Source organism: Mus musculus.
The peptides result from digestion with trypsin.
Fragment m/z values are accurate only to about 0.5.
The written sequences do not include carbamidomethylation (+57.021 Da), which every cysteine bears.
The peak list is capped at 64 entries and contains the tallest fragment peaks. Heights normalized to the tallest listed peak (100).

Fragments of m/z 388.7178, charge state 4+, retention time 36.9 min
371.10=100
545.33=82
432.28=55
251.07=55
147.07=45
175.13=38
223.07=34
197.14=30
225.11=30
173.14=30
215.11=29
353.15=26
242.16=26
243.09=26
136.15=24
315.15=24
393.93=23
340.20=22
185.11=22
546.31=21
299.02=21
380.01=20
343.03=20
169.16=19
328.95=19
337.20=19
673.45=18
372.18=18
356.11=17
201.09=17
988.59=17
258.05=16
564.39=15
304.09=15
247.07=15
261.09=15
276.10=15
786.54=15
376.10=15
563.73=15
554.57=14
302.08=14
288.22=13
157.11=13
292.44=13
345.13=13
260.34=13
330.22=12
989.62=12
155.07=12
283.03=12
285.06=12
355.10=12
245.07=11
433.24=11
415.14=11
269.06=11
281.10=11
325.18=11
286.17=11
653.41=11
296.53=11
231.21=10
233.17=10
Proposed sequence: LAELHSDLKIQER
Probability correct: 99%
Modified residues: none; Molecular formula: C67H114N20O22; Precursor mass error: +0.3 ppm; Intensity explained: 25%; Bonds covered: 8 of 12; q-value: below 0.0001; From protein: Alpha-2-macroglobulin receptor-associated protein (Lrpap1, P55302); Taxon: Mus musculus; Precursor neutral mass: 1550.842 Da; Order taken from the database: L1-A2, E3-H5, S6-D7
Peak labels: 157.11 is a2 or y1-H2O; 175.13 is y1; 185.11 is b2; 304.09 is y2; 393.93 is y6^2; 432.28 is y3; 433.24 is y3+i; 545.33 is y4; 564.39 is b5; 673.45 is y5; 786.54 is y6; 988.59 is y8; 989.62 is y8+i